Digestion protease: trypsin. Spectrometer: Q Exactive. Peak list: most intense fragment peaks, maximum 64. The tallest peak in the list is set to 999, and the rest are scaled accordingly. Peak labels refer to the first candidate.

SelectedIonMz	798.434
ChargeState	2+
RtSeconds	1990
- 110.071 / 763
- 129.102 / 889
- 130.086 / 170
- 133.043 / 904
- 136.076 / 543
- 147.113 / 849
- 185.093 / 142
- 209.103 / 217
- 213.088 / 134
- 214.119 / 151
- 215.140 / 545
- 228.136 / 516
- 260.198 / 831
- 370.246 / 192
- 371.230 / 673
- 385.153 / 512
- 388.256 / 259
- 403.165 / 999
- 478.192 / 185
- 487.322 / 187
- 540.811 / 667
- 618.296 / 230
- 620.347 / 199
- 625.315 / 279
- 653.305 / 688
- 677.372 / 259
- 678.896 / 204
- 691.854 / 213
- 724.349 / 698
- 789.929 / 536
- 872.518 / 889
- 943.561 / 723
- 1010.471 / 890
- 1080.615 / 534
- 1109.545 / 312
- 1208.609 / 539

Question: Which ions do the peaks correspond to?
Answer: y1 +K (147.11) | y2 +L (260.20) | y3 +Q (388.26) | y4 +V (487.32) | y8 (872.52) | y9 +A (943.56) | y10 +H (1080.62) | y10^2 (540.81) | y12^2 +C[Carbamidomethyl]L (677.37) | b3 +ELC[Carbamidomethyl] (403.17) | b5 +LH (653.31) | b6 +A (724.35) | b9 +TQG (1010.47) | b10 +V (1109.55) | b11 +V (1208.61) | y1-H2O (129.10) | y1-NH3 (130.09) | y3-H2O (370.25) | y3-NH3 (371.23) | b3-H2O (385.15) | a2 (215.14) | a5 (625.32) | p-NH3^2 (789.93) | int. HA (209.10) | int. VQ (228.14) | imm. H (110.07) | imm. C(cam) (133.04)

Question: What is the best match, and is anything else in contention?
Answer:
1) ELC[Carbamidomethyl]LHATQGVVQLK (prob. 99%)

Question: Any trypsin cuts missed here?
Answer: No missed cleavages.

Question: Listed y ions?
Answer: y1, y2, y3, y4, y8, y9, y10 and y12.